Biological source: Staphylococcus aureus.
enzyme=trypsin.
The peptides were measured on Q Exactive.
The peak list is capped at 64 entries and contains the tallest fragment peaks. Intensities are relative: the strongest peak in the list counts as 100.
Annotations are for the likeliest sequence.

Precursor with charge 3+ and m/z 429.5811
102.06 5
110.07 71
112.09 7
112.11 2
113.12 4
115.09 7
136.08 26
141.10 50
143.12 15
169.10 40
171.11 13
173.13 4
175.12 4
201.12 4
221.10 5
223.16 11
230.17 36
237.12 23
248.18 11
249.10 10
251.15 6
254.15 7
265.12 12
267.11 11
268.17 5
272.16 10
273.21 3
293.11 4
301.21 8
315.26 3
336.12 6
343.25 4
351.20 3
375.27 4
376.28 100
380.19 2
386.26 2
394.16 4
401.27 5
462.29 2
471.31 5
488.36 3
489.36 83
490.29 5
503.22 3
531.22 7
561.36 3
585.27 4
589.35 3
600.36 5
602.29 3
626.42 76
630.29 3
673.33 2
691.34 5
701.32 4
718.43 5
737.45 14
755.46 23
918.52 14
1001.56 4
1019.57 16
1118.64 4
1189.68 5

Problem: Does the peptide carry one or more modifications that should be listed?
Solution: Yes, it bears a TMT 6/10/11-plex tag on K9.

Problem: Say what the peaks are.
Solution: E immonium at 102.06, H immonium at 110.07, Y immonium at 136.08, a2 at 141.10, int. AV-CO at 143.12, b2 at 169.10, int. AV at 171.11, int. VT-CO at 173.13, int. VT at 201.12, int. HI-CO at 223.16, cleaved tag at 230.17, int. TY-CO at 237.12, int. EH-H2O at 249.10, int. HI at 251.15, int. AVT-H2O at 254.15, int. TY at 265.12, int. EH at 267.11, b3 at 268.17, int. AVT at 272.16, int. YE at 293.11, b4-H2O at 351.20, y1 at 376.28, int. EHI at 380.19, int. TYE at 394.16, y2 at 489.36, int. TYEH at 531.22, y3 at 626.42, y4-H2O at 737.45, y4 at 755.46, y5 at 918.52, y6-H2O at 1001.56, y6 at 1019.57, y7 at 1118.64, y8 at 1189.68

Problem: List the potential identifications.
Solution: PAVTYEHIK(+229.16)
Certainty: secure, 99%

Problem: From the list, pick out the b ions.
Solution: b2 and b3.

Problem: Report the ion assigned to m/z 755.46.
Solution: For m/z 755.46, the assignment is y4: the last 4 residues (EHIK), charge 1+.

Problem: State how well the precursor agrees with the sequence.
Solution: The error is -1.4 ppm relative to the theoretical m/z of 429.5817.

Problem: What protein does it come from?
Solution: Queuine tRNA-ribosyltransferase (tgt, P66904), residues 2 to 10.